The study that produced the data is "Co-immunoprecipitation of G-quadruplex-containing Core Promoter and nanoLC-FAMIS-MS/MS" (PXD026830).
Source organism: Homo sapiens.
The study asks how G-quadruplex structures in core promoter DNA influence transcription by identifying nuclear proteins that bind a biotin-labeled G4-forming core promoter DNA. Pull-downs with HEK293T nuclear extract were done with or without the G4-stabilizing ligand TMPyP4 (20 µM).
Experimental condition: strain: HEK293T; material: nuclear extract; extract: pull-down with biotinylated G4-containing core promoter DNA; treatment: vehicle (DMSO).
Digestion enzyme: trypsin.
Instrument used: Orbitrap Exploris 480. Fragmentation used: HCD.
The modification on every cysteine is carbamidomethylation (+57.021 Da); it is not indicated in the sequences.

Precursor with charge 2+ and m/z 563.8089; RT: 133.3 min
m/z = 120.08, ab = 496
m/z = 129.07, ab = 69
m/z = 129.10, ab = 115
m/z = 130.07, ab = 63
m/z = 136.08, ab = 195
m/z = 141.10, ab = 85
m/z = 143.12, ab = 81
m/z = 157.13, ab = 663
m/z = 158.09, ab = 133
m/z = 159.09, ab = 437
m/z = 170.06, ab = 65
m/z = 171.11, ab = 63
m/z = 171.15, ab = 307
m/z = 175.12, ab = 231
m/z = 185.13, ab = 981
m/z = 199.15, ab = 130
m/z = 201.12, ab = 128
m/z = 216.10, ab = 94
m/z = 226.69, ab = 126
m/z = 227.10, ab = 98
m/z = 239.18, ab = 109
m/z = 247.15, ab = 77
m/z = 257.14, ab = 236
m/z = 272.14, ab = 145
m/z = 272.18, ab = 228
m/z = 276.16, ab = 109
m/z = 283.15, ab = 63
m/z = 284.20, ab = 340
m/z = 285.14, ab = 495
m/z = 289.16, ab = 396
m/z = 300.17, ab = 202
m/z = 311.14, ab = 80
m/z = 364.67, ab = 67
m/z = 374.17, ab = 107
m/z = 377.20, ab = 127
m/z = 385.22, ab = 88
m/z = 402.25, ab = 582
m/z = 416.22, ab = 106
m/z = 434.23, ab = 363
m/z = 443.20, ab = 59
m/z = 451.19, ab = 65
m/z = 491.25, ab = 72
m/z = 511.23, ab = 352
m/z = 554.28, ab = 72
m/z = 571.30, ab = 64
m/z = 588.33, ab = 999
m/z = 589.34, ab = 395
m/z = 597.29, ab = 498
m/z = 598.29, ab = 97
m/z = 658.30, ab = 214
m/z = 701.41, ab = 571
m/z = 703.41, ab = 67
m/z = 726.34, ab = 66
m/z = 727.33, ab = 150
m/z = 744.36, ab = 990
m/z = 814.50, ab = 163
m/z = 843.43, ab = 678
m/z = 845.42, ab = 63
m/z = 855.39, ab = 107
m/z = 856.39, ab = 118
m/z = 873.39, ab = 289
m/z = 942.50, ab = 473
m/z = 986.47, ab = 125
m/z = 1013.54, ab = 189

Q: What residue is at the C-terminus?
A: Lysine (K).

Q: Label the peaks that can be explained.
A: 120.08 = F immonium, 129.10 = y1-H2O, 136.08 = Y immonium, 143.12 = internal AV-CO, 157.13 = a2, 171.11 = internal AV, 171.15 = internal VV-CO, 185.13 = b2, 199.15 = internal VV, 247.15 = internal VF, 276.16 = y2, 283.15 = internal FY-CO, 284.20 = b3, 311.14 = internal FY, 377.20 = y3, 416.22 = y4-H2O, 434.23 = y4, 597.29 = y5, 726.34 = y6-H2O, 727.33 = y6-NH3, 744.36 = y6, 843.43 = y7, 942.50 = y8, 1013.54 = y9

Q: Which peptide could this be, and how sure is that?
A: LAVVFYGTEK (0.99)

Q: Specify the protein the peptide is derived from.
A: X-ray repair cross-complementing protein 6 (XRCC6, P12956), residues 83 to 92.

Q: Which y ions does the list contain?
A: y2, y3, y4, y5, y6, y7, y8 and y9.

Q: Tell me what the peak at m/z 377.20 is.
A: That's y3 at m/z 377.20, in other words the last 3 residues (TEK), charge 1+.

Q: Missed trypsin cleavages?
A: No site was missed.